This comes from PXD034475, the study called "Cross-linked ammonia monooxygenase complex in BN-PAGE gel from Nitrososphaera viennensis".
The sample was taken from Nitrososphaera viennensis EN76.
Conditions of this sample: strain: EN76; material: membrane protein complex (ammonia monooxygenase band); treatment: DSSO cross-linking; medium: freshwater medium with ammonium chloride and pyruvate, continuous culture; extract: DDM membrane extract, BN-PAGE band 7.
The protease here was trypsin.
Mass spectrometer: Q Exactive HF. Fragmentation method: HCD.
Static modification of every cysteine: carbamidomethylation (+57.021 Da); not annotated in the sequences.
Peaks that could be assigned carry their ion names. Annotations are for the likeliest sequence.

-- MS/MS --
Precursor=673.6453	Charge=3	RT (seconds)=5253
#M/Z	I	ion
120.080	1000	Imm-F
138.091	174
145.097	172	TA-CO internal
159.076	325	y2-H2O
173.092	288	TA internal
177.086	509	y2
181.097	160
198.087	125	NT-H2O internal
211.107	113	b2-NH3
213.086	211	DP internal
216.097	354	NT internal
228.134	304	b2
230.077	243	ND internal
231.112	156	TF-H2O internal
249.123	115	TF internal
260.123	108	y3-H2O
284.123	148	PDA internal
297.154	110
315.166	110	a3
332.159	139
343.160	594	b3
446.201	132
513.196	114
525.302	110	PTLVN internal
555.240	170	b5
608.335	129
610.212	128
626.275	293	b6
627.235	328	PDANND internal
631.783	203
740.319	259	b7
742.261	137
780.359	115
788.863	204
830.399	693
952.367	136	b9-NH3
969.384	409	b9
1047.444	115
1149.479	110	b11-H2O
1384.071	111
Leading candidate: INDPDANNDPTLVNTFTAS
Reliability: fairly confident
Chemical formula: C85H131N23O34 | Calculated mass: 2017.9229 Da | Mass error: -4.4 ppm | Cleavages seen: 7 of 18 | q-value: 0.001 | Protein's organism: Nitrososphaera viennensis | Neutral mass: 2017.914 Da | Specificity: one end was not made by the enzyme | Residues whose order the peaks leave open: I1-N2, P4-D5, N8-D9, P10-T17, A18-S19